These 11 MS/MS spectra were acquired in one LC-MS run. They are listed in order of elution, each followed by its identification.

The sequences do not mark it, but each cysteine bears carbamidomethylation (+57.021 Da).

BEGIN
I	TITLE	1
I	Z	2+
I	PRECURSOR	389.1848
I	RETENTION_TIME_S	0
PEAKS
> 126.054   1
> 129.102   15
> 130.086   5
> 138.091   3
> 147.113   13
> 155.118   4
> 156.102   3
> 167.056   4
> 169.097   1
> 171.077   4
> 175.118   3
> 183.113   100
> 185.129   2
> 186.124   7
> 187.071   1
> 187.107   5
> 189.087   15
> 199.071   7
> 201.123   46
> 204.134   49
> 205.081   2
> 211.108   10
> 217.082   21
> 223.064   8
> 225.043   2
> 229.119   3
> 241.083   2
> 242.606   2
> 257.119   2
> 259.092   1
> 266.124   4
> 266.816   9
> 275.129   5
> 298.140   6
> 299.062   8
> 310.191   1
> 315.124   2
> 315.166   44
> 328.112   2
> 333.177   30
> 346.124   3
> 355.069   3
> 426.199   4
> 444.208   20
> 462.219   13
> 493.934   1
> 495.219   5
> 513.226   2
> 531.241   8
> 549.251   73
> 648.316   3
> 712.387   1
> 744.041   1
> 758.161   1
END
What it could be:
  EVSEEGK: 0.99
Protein: Aquaporin PIP2-7 (PIP2-7, P93004)
Interpreted peaks:
m/z 129.102: y1-H2O+
m/z 130.086: y1-NH3+
m/z 147.113: y1+
m/z 186.124: y2-H2O+
m/z 187.071: int(EG)
m/z 187.107: y2-NH3+
m/z 189.087: int(SE-CO)
m/z 199.071: int(SE-H2O)
m/z 201.123: a2+
m/z 204.134: y2+
m/z 211.108: b2-H2O+
m/z 217.082: int(SE)
m/z 229.119: b2+
m/z 241.083: int(EE-H2O)
m/z 259.092: int(EE)
m/z 266.124: y5-H2O++
m/z 275.129: y5++
m/z 298.140: b3-H2O+
m/z 315.166: y3-H2O+
m/z 328.112: int(SEE-H2O)
m/z 333.177: y3+
m/z 346.124: int(SEE)
m/z 444.208: y4-H2O+
m/z 462.219: y4+
m/z 531.241: y5-H2O+
m/z 549.251: y5+
m/z 648.316: y6+

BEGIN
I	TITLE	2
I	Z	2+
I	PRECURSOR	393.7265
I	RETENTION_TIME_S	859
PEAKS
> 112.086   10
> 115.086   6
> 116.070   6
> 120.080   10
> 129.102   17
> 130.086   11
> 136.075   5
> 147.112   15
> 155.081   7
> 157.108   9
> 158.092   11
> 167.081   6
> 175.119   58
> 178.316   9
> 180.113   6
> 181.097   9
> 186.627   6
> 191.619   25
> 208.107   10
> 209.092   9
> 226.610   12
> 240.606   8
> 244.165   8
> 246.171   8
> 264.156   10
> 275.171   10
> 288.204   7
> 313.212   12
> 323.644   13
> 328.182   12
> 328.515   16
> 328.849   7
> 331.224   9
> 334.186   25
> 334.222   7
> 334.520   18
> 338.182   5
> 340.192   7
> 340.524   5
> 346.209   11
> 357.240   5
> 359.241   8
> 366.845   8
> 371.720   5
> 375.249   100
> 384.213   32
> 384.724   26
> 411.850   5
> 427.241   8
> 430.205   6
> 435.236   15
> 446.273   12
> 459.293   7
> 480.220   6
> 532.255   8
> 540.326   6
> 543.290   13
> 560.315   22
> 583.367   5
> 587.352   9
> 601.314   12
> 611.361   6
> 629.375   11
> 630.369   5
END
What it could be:
  QAGAIAGAK: 0.90
Interpreted peaks:
m/z 129.102: y1-H2O+
m/z 130.086: y1-NH3+
m/z 147.112: y1+
m/z 275.171: y3+
m/z 346.209: y4+
m/z 384.724: precursor-H2O++
m/z 459.293: y5+
m/z 587.352: y7+

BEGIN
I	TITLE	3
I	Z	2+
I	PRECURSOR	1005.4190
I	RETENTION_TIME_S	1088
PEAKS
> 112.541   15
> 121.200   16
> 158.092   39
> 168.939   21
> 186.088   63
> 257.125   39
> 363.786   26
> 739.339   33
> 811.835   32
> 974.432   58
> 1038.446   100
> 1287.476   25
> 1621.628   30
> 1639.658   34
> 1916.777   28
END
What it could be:
  NAANPSSDNTPSDSGDVM(ox)SK: 0.90
Interpreted peaks:
m/z 158.092: a2+
m/z 186.088: b2+
m/z 257.125: b3+
m/z 739.339: y7+
m/z 811.835: y16-NH3++
m/z 1038.446: y10+
m/z 1639.658: y16+

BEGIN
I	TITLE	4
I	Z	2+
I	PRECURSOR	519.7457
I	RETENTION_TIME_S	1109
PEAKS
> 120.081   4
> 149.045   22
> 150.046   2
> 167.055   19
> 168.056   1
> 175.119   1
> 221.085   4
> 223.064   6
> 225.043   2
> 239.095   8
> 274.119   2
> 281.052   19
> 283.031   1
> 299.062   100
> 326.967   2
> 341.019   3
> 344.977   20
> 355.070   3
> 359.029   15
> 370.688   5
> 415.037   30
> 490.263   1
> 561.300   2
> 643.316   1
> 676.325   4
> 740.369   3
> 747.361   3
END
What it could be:
  GSFADAGQSAK: 0.90
Protein: Chloroplastic import inner membrane translocase subunit TIM22-2 (TIM22-2, Q94EH2)
Interpreted peaks:
m/z 120.081: imm(F)
m/z 274.119: b3-H2O+
m/z 490.263: y5+
m/z 561.300: y6+
m/z 676.325: y7+
m/z 747.361: y8+

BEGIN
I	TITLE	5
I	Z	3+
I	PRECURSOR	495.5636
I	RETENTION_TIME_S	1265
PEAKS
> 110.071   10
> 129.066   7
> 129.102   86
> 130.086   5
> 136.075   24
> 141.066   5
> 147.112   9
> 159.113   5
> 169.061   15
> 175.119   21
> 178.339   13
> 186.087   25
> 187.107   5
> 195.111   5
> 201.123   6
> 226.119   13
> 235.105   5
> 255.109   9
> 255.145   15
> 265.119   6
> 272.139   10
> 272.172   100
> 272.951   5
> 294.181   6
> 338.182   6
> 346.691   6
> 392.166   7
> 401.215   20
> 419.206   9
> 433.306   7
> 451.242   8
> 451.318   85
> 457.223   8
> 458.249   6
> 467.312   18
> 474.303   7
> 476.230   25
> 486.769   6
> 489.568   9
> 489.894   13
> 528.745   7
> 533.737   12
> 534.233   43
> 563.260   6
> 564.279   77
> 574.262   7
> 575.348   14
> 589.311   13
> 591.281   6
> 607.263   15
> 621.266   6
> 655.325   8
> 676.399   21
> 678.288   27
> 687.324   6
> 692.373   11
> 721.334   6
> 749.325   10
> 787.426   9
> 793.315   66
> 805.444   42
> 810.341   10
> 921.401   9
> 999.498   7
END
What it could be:
  DRFDSGDKYEPR: 0.99
Interpreted peaks:
m/z 136.075: imm(Y)
m/z 175.119: y1+
m/z 255.109: b2-NH3+
m/z 255.145: y2-NH3+
m/z 272.139: b2+
m/z 272.172: y2+
m/z 338.182: y5-NH3++
m/z 346.691: y5++
m/z 401.215: y3+
m/z 419.206: b3+
m/z 457.223: y11+++
m/z 476.230: y8++
m/z 489.568: precursor-H2O+++
m/z 489.894: precursor-NH3+++
m/z 533.737: y9++
m/z 534.233: b4+
m/z 564.279: y4+
m/z 607.263: b10++
m/z 621.266: b5+
m/z 678.288: b6+
m/z 692.373: y5+
m/z 793.315: b7+
m/z 921.401: b8+

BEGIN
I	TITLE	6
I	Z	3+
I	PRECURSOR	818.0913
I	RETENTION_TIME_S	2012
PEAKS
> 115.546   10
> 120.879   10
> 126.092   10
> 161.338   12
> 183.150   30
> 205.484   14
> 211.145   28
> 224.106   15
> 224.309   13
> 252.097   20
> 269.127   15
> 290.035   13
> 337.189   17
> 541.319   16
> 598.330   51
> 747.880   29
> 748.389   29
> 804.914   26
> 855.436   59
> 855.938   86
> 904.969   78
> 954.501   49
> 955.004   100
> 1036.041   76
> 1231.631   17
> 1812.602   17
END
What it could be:
  NGPIYVVTNPSDNPTRPSPGTLR: 0.90
Interpreted peaks:
m/z 183.150: int(PI-CO)
m/z 211.145: int(PI)
m/z 252.097: b3-NH3+
m/z 269.127: b3+
m/z 541.319: y10++
m/z 598.330: y11++
m/z 747.880: y14++
m/z 804.914: y15++
m/z 855.436: y16++
m/z 855.938: y16++ isotope
m/z 904.969: y17++
m/z 954.501: y18++
m/z 955.004: y18++ isotope
m/z 1036.041: y19++

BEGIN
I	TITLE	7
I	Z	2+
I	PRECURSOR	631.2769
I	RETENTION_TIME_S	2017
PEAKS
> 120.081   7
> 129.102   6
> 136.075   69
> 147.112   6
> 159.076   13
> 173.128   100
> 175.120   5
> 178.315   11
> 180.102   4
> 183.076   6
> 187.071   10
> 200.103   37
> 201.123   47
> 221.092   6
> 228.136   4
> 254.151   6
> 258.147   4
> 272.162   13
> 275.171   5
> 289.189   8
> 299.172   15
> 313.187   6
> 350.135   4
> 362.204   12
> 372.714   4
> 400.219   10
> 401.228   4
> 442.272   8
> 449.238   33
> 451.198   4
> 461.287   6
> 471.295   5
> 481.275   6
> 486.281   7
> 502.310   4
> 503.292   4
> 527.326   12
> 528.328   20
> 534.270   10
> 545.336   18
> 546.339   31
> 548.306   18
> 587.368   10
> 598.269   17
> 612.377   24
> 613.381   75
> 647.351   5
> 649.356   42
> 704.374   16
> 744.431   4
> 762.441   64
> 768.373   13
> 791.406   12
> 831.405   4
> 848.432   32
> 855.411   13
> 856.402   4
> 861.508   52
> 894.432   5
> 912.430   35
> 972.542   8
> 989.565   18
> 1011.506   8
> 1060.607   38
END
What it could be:
  DAYGSGLFEM(ox)R: 0.99
Interpreted peaks:
m/z 120.081: imm(F)
m/z 136.075: imm(Y)
m/z 159.076: a2+
m/z 175.120: y1+
m/z 187.071: b2+
m/z 350.135: b3+
m/z 451.198: y3+
m/z 534.270: y4-CH4SO+
m/z 598.269: y4+
m/z 647.351: y5-CH4SO+
m/z 704.374: y6-CH4SO+
m/z 768.373: y6+
m/z 791.406: y7-CH4SO+
m/z 848.432: y8-CH4SO+
m/z 855.411: y7+
m/z 912.430: y8+
Likely interfering peptide: SIAQVLTVSSQK (2+), giving y1+ 147.112, b2+ 201.123, b3+ 272.162, y2+ 275.171, y3+ 362.204, b4+ 400.219, y4+ 449.238, y5+ 548.306, b6+ 612.377, y6+ 649.356, y7+ 762.441, y8+ 861.508, y9+ 989.565, y10+ 1060.607

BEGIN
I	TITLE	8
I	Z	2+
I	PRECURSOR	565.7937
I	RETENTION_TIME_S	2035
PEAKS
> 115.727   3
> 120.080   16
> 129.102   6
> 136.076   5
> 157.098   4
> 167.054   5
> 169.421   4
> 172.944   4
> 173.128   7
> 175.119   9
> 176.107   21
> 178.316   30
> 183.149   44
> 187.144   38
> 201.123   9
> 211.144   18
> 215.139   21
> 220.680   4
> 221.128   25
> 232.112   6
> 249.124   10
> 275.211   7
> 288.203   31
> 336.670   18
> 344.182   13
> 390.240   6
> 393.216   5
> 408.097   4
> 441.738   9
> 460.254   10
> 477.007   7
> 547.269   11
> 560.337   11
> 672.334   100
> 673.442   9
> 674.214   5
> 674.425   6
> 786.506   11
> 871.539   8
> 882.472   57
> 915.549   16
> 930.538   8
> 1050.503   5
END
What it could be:
  FTPLPDGDLR: 0.99
Interpreted peaks:
m/z 120.080: imm(F)
m/z 175.119: y1+
m/z 183.149: int(PL-CO)
m/z 211.144: int(PL)
m/z 221.128: a2+
m/z 249.124: b2+
m/z 288.203: y2+
m/z 336.670: y6++
m/z 393.216: y7++
m/z 441.738: y8++
m/z 460.254: y4+
m/z 672.334: y6+
m/z 882.472: y8+

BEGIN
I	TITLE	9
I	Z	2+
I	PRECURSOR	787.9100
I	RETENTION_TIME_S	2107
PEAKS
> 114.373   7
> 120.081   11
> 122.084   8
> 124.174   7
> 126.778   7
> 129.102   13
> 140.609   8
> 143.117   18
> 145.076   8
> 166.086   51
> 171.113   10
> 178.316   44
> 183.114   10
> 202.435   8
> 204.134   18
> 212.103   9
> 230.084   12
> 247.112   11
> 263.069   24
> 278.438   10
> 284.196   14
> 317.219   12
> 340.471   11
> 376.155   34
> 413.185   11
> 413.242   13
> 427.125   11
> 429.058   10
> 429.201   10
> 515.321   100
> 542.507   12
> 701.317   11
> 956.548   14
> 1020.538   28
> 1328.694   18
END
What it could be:
  VM(ox)GTGDAAEVIPTIGK: 0.90
Interpreted peaks:
m/z 129.102: y1-H2O+
m/z 183.114: b2-CH4SO+
m/z 204.134: y2+
m/z 247.112: b2+
m/z 317.219: y3+
m/z 413.242: int(AEVI)
m/z 515.321: y5+

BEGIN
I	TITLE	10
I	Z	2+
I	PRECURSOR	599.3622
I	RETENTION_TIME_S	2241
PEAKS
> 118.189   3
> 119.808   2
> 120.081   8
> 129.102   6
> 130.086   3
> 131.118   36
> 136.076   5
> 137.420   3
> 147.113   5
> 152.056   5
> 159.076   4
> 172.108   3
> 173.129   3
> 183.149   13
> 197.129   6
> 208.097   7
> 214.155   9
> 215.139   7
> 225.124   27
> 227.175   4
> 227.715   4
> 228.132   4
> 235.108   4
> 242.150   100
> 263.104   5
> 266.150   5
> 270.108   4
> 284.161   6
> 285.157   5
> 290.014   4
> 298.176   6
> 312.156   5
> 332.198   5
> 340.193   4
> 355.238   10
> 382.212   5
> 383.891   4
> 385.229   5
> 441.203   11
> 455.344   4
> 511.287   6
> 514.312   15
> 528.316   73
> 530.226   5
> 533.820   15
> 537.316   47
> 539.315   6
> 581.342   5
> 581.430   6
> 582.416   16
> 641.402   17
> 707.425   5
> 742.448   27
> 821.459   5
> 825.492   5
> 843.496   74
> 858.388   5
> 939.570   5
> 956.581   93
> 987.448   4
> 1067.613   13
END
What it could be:
  LQITTLPNGLK: 0.99
Interpreted peaks:
m/z 129.102: y1-H2O+
m/z 130.086: y1-NH3+
m/z 147.113: y1+
m/z 197.129: int(IT-H2O)
m/z 214.155: a2+
m/z 215.139: int(IT)
m/z 225.124: b2-NH3+
m/z 242.150: b2+
m/z 285.157: int(NGL)
m/z 355.238: b3+
m/z 382.212: int(LPNG)
m/z 511.287: y5-NH3+
m/z 528.316: y5+
m/z 533.820: y10-H2O++
m/z 539.315: b5-H2O+
m/z 641.402: y6+
m/z 742.448: y7+
m/z 825.492: y8-H2O+
m/z 843.496: y8+
m/z 956.581: y9+
m/z 1067.613: y10-NH3+

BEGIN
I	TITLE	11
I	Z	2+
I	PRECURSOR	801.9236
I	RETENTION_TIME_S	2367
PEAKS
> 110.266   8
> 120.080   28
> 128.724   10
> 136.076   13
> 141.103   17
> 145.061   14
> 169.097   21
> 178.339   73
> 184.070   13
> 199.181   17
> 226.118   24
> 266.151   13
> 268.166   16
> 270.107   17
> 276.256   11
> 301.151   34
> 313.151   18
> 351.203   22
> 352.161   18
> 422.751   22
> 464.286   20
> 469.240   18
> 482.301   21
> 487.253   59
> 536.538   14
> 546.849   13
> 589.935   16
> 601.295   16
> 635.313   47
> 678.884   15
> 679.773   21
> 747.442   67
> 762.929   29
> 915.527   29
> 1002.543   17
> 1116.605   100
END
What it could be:
  IPGLTPPAPASNPAGSGV: 0.90
Interpreted peaks:
m/z 141.103: int(PA-CO)
m/z 145.061: int(GS)
m/z 169.097: int(PA)
m/z 226.118: int(PAG)
m/z 266.151: int(PPA)
m/z 268.166: b3+
m/z 301.151: y4-H2O+
m/z 313.151: int(PAGS)
m/z 464.286: b5-H2O+
m/z 469.240: y6-H2O+
m/z 482.301: b5+
m/z 487.253: y6+
m/z 601.295: y7+
m/z 747.442: b8+
m/z 915.527: b10+
m/z 1116.605: b12+

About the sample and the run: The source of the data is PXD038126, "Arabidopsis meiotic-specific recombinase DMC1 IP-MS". The sample was prepared from Arabidopsis thaliana. The study searched for regulators of the meiotic recombinase DMC1 stability in Arabidopsis by anti-FLAG immunoprecipitation-mass spectrometry of DMC1-FLAG transgenic plants, with empty-vector (FLAG) plants used to remove background interactors. Candidate interactors were analysed for GO enrichment and DMC1 ubiquitination sites were mapped. Conditions of this sample: treatment: anti-FLAG immunoprecipitation. Cleaved with trypsin. Acquisition details: instrument Orbitrap Fusion Lumos, fragmentation HCD.